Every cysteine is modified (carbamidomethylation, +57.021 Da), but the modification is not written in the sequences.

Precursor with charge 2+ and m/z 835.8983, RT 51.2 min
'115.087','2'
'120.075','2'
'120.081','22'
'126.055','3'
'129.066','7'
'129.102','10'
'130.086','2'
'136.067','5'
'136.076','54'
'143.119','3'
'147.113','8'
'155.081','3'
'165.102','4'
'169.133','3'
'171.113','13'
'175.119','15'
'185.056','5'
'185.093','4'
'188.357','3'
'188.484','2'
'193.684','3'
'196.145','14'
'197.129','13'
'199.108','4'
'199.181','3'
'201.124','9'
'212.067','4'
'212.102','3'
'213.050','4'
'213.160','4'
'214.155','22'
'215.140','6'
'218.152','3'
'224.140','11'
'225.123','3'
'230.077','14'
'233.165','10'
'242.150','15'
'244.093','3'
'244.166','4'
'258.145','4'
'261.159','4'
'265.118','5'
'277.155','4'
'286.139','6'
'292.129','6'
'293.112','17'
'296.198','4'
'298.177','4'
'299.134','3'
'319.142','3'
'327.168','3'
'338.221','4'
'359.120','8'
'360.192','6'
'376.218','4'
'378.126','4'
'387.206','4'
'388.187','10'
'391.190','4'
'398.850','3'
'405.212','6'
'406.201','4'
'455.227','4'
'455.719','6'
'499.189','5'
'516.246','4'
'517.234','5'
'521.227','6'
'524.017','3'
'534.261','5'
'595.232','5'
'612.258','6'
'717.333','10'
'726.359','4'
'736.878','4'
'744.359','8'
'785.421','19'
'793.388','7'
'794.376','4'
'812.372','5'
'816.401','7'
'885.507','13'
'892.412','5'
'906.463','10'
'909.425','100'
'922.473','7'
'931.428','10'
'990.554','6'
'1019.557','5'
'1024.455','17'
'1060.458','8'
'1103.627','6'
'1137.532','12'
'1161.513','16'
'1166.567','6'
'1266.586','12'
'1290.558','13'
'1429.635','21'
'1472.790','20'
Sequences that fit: {"QLYELDPSLNCYR": "99%"}
Monoisotopic mass: 1669.7770 Da | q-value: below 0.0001
Assignments:
- y7+, 909.425
- imm. Y, 136.076
- a2+, 214.155
- y11+, 1429.635
- int(YE), 293.112
- y8+, 1024.455
- b2+, 242.150
- y1+, 175.119
- y10+, 1266.586
- y9+, 1137.532
- b2-H2O+, 224.140
- b3-NH3+, 388.187
- int(SL), 201.124
- b6-H2O+, 744.359
- y4+, 612.258
- b3+, 405.212
- int(YELD), 521.227
- y4-NH3+, 595.232
- b4+, 534.261
- y6+, 812.372
- int(YE-CO), 265.118
- b4-NH3+, 517.234
- int(LY), 277.155
- int(PSL), 298.177
- b3-H2O+, 387.206
- b4-H2O+, 516.246
- int(PS), 185.093
- b2-NH3+, 225.123
Another precursor seems to contribute: DNEFM(ox)TADNYETEDVEEFHR/3 at m/z 836.34, with b2+ 230.077, b3+ 359.120, y5+ 717.333, y6+ 816.401, y7+ 931.428, y9+ 1161.513, y10+ 1290.558

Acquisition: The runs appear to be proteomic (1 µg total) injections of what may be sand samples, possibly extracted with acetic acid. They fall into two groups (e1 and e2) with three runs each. For digestion, trypsin was used. Fragmentation method: HCD.